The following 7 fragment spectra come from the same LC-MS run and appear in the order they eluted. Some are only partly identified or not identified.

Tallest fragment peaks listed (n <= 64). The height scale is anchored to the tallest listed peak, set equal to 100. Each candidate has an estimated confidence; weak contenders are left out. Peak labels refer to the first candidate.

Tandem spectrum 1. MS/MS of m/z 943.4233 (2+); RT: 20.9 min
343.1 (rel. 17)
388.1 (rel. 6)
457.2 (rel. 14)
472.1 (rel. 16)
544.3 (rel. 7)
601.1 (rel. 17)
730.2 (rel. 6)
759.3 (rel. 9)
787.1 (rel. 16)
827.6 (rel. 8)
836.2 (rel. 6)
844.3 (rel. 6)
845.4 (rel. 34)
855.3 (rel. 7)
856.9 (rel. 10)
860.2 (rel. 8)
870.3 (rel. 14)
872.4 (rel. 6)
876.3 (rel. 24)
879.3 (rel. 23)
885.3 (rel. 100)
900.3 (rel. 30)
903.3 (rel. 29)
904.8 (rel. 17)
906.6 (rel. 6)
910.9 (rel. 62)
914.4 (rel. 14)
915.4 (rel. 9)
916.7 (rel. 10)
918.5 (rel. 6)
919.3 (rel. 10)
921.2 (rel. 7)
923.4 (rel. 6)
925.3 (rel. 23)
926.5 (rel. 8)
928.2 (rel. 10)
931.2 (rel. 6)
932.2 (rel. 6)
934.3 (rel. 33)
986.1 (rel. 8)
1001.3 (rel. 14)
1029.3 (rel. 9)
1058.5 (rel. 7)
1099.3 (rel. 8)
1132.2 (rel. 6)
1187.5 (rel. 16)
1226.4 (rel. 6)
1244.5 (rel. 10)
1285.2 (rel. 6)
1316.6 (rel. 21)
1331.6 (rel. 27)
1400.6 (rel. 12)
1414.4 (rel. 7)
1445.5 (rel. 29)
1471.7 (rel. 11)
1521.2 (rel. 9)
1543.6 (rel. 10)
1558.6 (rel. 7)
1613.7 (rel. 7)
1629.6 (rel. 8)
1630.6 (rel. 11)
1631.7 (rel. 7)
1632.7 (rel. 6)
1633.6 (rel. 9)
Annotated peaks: 343.1 [y3+ +PAR] | 472.1 [y4+ +E] | 601.1 [y5+ +E] | 730.2 [y6+ +E] | 787.1 [y7+ +G] | 900.3 [y8+ +L] | 1029.3 [y9+ +E] | 1244.5 [y11+ +SQ] | 1331.6 [y12+ +S] | 388.1 [b2+ +(+229.16)-SA] | 986.1 [b7+] | 1099.3 [b8+ +L] | 1414.4 [b11+ +GEE] | 1543.6 [b12+ +E] | 1226.4 [y11-H2O+] | 1400.6 [y13-H3PO4+] | 1471.7 [y14-H3PO4+] | 457.2 [b3-H3PO4+] | 544.3 [b4-H3PO4+] | 759.3 [b6-H3PO4+] | 1001.3 [b8-H3PO4+] | 1058.5 [b9-H3PO4+] | 1187.5 [b10-H3PO4+] | 1445.5 [b12-H3PO4+] | 1613.7 [b14-H3PO4+] | 934.3 [p-H2O++]
Suggested sequence: (+229.16)-SAS(+79.97)SSQELGEEEPAR (confidence 85%); else (+229.16)-SASS(+79.97)SQELGEEEPAR (confidence 10%)
Modified residues: a TMT 6/10/11-plex tag on the N-terminus and phosphorylation on S3
Chemical formula: C70[13C]4H122N20[15N]O34P
Mass error: +0.8 ppm
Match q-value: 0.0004
Residues the ladder does not order: S1-A2, S5-Q6, P13-R15

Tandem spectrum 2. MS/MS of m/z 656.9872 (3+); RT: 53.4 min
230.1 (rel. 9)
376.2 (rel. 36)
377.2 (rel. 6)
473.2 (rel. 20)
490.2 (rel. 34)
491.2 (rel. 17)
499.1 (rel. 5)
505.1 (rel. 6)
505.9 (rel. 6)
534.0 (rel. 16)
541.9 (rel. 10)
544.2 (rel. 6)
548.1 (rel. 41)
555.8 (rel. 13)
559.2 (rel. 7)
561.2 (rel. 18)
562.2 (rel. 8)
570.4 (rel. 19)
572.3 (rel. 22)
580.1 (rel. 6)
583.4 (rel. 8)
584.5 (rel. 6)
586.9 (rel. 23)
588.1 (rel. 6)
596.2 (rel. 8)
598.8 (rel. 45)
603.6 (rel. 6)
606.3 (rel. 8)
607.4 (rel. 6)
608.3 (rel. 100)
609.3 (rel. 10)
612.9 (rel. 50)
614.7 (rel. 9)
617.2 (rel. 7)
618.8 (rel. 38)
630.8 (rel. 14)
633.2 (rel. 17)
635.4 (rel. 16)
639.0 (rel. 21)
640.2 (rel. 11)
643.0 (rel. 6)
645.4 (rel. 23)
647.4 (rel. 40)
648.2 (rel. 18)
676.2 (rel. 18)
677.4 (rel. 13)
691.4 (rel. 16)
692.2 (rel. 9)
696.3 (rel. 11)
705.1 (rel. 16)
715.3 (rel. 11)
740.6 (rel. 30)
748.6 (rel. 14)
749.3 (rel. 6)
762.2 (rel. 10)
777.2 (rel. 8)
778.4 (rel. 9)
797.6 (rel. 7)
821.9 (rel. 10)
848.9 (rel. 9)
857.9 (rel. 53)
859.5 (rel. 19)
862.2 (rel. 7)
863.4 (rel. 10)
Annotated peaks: 376.2 [y1+ +K(+229.16)] | 490.2 [y2+ +N] | 561.2 [y3+ +A] | 676.2 [y4+ +D] | 777.2 [y5+ +T] | 715.3 [b6+] | 862.2 [b7+ +F] | 647.4 [b10++ +S(+79.97)YT] | 705.1 [b11++ +D] | 473.2 [y2-NH3+] | 544.2 [y3-NH3+] | 505.1 [y7-H3PO4++] | 618.8 [y8-H2O++] | 499.1 [b3-NH3+] | 640.2 [b5-H2O+] | 548.1 [b9-H3PO4++] | 559.2 [a4+] | 377.2 [y1+ isotope] | 562.2 [y3+ isotope]
Suggested sequence: (+229.16)-TGQAAGFS(+79.97)YTDANK(+229.16) (confidence 90%)
Modified residues: a TMT 6/10/11-plex tag on the N-terminus, phosphorylation on S8 and a TMT 6/10/11-plex tag on K14
Chemical formula: C77[13C]8H132N19[15N]2O30P
Mass error: +0.1 ppm
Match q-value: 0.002
Residues the ladder does not order: T1-G6, S8-Y9

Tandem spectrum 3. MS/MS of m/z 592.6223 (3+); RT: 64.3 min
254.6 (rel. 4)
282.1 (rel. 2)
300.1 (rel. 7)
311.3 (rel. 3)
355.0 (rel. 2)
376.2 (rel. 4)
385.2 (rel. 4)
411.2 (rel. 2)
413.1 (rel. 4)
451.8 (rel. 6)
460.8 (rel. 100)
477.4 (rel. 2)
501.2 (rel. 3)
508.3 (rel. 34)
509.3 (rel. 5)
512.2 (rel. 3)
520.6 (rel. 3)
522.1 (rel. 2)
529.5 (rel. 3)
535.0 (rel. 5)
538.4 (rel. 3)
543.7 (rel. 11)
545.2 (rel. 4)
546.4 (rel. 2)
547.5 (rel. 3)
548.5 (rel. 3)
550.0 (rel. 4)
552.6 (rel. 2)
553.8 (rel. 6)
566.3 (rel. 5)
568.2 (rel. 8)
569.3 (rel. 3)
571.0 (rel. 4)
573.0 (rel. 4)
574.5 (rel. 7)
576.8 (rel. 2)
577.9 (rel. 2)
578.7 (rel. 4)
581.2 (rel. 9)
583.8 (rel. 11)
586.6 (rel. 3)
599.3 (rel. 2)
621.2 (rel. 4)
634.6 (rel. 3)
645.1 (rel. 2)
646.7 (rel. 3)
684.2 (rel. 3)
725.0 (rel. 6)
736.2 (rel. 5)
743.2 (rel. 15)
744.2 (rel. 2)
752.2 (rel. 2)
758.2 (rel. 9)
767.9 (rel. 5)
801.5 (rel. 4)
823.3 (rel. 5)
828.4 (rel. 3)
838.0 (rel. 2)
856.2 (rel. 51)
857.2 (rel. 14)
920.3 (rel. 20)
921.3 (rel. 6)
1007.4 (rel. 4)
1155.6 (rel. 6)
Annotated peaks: 411.2 [y3+ +HVR] | 508.3 [y4+ +P] | 621.2 [y5+ +I] | 736.2 [y6+ +D] | 823.3 [y7+ +S] | 920.3 [y8+ +P] | 460.8 [y8++] | 646.7 [y12++] | 743.2 [b5+] | 856.2 [b6+ +L] | 520.6 [b8++ +PS] | 801.5 [b13++] | 501.2 [b3-H3PO4+] | 645.1 [b5-H3PO4+] | 758.2 [b6-H3PO4+] | 571.0 [a3+] | 581.2 [b3-H2O+ or y11-NH3++] | 509.3 [y4+ isotope] | 744.2 [b5+ isotope] | 857.2 [b6+ isotope] | 921.3 [y8+ isotope]
Suggested sequence: (+229.16)-S(+79.97)SDSGLPSDIPHVR (confidence 50%); else (+229.16)-SS(+79.97)DSGLPSDIPHVR (confidence 45%)

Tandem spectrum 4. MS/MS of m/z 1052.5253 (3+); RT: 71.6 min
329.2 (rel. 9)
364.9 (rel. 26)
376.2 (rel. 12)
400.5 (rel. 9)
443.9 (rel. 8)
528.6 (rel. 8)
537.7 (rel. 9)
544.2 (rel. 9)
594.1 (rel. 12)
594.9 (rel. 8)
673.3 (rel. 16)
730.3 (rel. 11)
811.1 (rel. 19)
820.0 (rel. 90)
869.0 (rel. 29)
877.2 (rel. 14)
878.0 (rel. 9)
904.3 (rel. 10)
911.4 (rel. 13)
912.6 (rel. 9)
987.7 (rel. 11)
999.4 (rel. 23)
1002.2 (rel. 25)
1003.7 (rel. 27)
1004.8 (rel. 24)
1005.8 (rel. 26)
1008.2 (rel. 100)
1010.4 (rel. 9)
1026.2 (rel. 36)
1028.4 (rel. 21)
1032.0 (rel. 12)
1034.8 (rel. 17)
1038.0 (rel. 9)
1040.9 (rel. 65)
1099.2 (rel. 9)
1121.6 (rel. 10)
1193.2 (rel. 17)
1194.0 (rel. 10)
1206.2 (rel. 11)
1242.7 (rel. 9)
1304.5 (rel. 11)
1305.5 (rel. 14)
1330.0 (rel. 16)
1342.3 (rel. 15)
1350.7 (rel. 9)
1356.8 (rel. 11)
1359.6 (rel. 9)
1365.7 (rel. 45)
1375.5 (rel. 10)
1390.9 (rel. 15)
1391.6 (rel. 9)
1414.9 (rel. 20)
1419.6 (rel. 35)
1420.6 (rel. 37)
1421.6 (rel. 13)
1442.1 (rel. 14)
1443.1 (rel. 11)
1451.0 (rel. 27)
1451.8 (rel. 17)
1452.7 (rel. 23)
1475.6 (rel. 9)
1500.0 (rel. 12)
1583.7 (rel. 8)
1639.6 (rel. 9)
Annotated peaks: 376.2 [y1+ +K(+229.16)] | 364.9 [y4++ +PVR] | 869.0 [y14++] | 329.2 [b1+ +(+229.16)-V] | 544.2 [b4+ +AGS] | 673.3 [b5+ +E] | 730.3 [b6+ +G] | 904.3 [b8+ +SS] | 1419.6 [b13+] | 1390.9 [b26++] | 820.0 [y14-H3PO4++] | 1193.2 [y22-H3PO4++] | 1330.0 [y25-H3PO4++] | 1420.6 [b13+ isotope]
Suggested sequence: (+229.16)-VAGSEGSSSTLVDYTSTSSTGGS(+79.97)PVRK(+229.16) (confidence 45%); else (+229.16)-VAGSEGSSSTLVDYTS(+79.97)TSSTGGSPVRK(+229.16) (confidence 15%); else (+229.16)-VAGSEGSSSTLVDYTSTS(+79.97)STGGSPVRK(+229.16) (confidence 15%); else (+229.16)-VAGSEGSSSTLVDYTSTSS(+79.97)TGGSPVRK(+229.16) (confidence 10%)

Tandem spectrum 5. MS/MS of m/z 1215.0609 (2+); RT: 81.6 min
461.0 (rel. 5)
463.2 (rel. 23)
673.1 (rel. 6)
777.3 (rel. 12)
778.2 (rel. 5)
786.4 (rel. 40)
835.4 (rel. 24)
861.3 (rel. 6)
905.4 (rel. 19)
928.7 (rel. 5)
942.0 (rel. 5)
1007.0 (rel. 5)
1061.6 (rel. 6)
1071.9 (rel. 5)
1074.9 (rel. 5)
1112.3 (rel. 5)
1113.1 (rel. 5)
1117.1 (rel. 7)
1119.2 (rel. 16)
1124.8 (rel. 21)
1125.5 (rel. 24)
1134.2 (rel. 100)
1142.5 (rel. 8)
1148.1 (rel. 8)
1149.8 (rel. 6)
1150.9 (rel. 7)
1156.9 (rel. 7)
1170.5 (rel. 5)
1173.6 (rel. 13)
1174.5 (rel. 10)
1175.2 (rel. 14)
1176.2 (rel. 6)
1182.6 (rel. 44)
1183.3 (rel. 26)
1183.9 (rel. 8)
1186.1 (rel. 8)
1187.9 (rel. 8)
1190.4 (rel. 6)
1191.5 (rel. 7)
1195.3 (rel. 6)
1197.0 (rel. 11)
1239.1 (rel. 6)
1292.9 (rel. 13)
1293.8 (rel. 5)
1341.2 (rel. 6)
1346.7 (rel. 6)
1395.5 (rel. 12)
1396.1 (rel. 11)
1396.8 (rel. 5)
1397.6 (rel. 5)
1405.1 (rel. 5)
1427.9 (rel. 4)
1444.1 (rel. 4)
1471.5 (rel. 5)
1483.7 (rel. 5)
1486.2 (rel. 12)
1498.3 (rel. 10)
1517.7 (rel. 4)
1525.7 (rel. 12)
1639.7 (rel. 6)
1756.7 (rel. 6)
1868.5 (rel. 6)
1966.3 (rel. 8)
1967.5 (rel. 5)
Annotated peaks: 463.2 [y2+ +SK(+229.16)] | 1483.7 [y11+] | 835.4 [y13++ +GE] | 928.7 [y15++ +AD] | 461.0 [b4+] | 1173.6 [y9-H3PO4+] | 786.4 [y13-H3PO4++] | 1007.0 [y18-H3PO4++] | 1174.5 [y9-H3PO4+ isotope]
Suggested sequence: (+42.01)-M(+15.99)EAALADGEPDRSS(+79.97)LLGDSK(+229.16) (confidence 50%); else (+42.01)-M(+15.99)EAALADGEPDRS(+79.97)SLLGDSK(+229.16) (confidence 40%)

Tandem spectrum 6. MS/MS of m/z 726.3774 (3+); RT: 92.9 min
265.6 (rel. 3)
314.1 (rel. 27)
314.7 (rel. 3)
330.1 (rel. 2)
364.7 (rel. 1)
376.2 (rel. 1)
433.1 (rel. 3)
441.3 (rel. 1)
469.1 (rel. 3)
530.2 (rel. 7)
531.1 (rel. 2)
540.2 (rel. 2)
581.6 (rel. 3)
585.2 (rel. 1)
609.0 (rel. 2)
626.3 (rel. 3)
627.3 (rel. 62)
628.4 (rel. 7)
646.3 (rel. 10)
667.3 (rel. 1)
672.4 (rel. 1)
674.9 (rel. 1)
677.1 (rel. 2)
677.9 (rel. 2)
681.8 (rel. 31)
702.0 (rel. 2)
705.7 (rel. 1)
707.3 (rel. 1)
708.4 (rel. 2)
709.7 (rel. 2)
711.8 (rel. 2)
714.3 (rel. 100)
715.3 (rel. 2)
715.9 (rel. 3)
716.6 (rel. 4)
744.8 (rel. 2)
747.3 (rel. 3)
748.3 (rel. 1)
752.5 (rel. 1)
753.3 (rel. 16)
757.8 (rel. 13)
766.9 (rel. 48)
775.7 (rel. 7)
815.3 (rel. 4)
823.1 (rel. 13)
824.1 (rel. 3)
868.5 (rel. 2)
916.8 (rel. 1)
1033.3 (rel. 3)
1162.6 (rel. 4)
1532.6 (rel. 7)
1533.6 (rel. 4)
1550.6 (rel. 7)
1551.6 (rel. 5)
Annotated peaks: 433.1 [y2+ +GK(+229.16)] | 530.2 [y3+ +P] | 265.6 [y3++] | 627.3 [y4+ +P] | 314.1 [y4++] | 815.3 [y6+ +ST] | 823.1 [b5+] | 1033.3 [b7+ +PL] | 1162.6 [b8+ +E] | 581.6 [b8++] | 646.3 [b9++ +E] | 681.8 [b10++ +A] | 1550.6 [b12+ +ST] | 1532.6 [b12-H2O+] | 766.9 [b12-H2O++] | 531.1 [y3+ isotope] | 628.4 [y4+ isotope] | 824.1 [b5+ isotope] | 1533.6 [b12-H2O+ isotope] | 1551.6 [b12+ isotope]
Suggested sequence: (+229.16)-TDS(+79.97)PLPLEEASTPPGK(+229.16) (confidence 95%); else (+229.16)-T(+79.97)DSPLPLEEASTPPGK(+229.16) (confidence 5%)
Modified residues: a TMT 6/10/11-plex tag on the N-terminus, phosphorylation on S3 and a TMT 6/10/11-plex tag on K16
Chemical formula: C87[13C]8H156N19[15N]2O34P
Mass error: +1.5 ppm
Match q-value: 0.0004
Residues the ladder does not order: T1-L5, P6-L7, S11-T12, G15-K16

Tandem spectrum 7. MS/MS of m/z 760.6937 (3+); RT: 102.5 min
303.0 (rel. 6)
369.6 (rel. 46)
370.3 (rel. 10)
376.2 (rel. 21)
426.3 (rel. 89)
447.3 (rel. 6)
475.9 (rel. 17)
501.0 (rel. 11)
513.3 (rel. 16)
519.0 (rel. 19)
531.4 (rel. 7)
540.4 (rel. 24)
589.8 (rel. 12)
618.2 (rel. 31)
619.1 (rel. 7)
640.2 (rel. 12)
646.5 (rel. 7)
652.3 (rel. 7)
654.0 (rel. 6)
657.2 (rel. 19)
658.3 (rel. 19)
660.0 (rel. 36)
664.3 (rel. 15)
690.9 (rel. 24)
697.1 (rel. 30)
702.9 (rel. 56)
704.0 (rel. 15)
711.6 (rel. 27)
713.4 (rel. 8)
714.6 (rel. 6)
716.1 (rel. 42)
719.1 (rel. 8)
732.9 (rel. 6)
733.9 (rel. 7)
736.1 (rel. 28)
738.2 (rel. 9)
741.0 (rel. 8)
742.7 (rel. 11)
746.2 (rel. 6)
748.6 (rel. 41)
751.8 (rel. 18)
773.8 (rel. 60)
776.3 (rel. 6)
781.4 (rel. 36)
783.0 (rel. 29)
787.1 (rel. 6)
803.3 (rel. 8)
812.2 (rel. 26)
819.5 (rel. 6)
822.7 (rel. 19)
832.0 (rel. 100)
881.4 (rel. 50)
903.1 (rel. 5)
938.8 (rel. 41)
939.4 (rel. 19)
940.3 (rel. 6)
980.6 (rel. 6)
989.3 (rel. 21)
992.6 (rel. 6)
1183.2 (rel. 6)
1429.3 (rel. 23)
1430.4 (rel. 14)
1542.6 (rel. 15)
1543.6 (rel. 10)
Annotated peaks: 376.2 [y1+ +K(+229.16)] | 513.3 [y2+ +H] | 738.2 [y4+ +PQ] | 369.6 [y4++] | 426.3 [y5++ +L] | 475.9 [y6++ +V] | 540.4 [y7++ +E] | 589.8 [y8++ +V] | 640.2 [y9++ +T] | 781.4 [y11++ +S(+79.97)D] | 832.0 [y12++ +T] | 881.4 [y13++ +V] | 938.8 [y14++ +D] | 989.3 [y15++ +T] | 660.0 [y15+++] | 702.9 [y16+++ +E] | 303.0 [b2+ +(+42.01)-ME] | 519.0 [b4+ +TD] | 618.2 [b5+ +V] | 719.1 [b6+ +T] | 1429.3 [b12+] | 1542.6 [b13+ +L] | 783.0 [y12-H3PO4++] | 980.6 [y15-H2O++] | 903.1 [b8-H3PO4+] | 1183.2 [b10-H2O+] | 501.0 [b8++ or b4-H2O+] | 619.1 [b5+ isotope] | 1430.4 [b12+ isotope] | 1543.6 [b13+ isotope]
Suggested sequence: (+42.01)-METDVTS(+79.97)DTVEVLPQHK(+229.16) (confidence 85%); else (+42.01)-METDVTSDT(+79.97)VEVLPQHK(+229.16) (confidence 5%); else (+42.01)-METDVT(+79.97)SDTVEVLPQHK(+229.16) (confidence 5%)
Modified residues: acetylation on the N-terminus, phosphorylation on S7 and a TMT 6/10/11-plex tag on K17
Chemical formula: C91[13C]4H156N22[15N]O37PS
Mass error: -0.1 ppm
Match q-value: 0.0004
Residues the ladder does not order: S7-D8, P14-Q15

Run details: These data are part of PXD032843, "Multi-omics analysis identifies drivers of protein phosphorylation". Species: Mus musculus. Enzyme used for proteolysis: trypsin. Dissociation method: CID. Fragments were measured at unit resolution, so match them within 0.5 m/z.